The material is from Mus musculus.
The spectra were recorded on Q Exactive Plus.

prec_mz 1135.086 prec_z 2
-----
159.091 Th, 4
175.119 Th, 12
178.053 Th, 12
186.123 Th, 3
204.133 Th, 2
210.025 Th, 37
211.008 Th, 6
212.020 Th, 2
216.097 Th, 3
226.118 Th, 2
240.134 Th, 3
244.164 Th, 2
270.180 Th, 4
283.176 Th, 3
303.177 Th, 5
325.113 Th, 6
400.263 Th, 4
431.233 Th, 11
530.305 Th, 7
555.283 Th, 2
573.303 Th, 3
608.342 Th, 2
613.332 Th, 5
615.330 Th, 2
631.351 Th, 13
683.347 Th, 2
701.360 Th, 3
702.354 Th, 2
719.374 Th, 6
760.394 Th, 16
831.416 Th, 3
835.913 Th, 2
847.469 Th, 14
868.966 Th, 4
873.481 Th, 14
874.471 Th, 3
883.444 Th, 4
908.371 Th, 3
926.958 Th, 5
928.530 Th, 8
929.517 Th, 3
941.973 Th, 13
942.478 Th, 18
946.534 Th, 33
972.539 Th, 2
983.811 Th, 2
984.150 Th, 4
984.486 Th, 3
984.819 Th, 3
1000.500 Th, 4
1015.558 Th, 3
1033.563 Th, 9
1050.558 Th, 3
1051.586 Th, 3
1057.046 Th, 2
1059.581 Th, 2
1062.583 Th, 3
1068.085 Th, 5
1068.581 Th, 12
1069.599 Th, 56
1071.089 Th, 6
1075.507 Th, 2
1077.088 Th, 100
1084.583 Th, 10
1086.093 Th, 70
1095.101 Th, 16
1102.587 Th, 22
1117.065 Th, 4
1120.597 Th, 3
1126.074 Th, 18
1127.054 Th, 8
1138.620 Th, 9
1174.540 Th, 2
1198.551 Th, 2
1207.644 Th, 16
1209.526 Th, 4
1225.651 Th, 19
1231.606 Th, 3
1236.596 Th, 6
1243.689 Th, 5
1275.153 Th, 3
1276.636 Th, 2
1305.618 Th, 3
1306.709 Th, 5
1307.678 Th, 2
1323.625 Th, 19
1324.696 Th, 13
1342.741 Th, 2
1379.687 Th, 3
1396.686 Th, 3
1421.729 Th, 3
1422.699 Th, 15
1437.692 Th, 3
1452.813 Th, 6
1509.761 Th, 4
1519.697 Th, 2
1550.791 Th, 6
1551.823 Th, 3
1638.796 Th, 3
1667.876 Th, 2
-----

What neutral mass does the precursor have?
Multiplying (m/z − 1.00728) by 2 gives a neutral mass of 2268.157 Da.

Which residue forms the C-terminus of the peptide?
Arginine, written R.

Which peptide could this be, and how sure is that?
VGLFSSQKVSS[+79.9663]PVLETVQQR, probability 99%

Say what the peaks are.
ion	m/z
prec-H3PO4++	1086.093
y9+	1069.599
b9+	946.534
b11-H3PO4+	1102.587
y11+	1323.625
y11-H3PO4+	1225.651
prec-H2O++	1126.074
y6+	760.394
y12+	1422.699
b8+	847.469
y7+	873.481
y5+	631.351
y1+	175.119
y3+	431.233
y10-H3PO4+	1138.620
b10+	1033.563
b9-H2O+	928.530
y4+	530.305
y13+	1550.791
y10+	1236.596
b7+	719.374
y13-H3PO4+	1452.813
y16++	926.958
y2+	303.177
y15++	883.444
b3+	270.180
y17++	1000.500
b14+	1509.761
b15+	1638.796
b7-H2O+	701.360
y7+ iso1	874.471
b9-NH3+	929.517
b13+	1396.686
y9-H2O+	1051.586
b6-H2O+	573.303
y11-H2O+	1305.618
b10-H2O+	1015.558
y14-NH3++	831.416
int SQ	216.097
y8+	972.539
b7-H2O+ iso1	702.354
y18++	1057.046

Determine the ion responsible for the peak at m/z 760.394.
m/z: 760.394 | Ion: y6+ | Description: the last 6 residues (ETVQQR), charge 1+

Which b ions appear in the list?
b3, b7, b8, b9, b10, b13, b14 and b15.

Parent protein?
Serine/arginine repetitive matrix protein 2 (Srrm2, Q8BTI8), residues 1350 to 1369.

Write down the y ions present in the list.
y1, y2, y3, y4, y5, y6, y7, y8, y9, y10, y11, y12, y13, y15, y16, y17 and y18.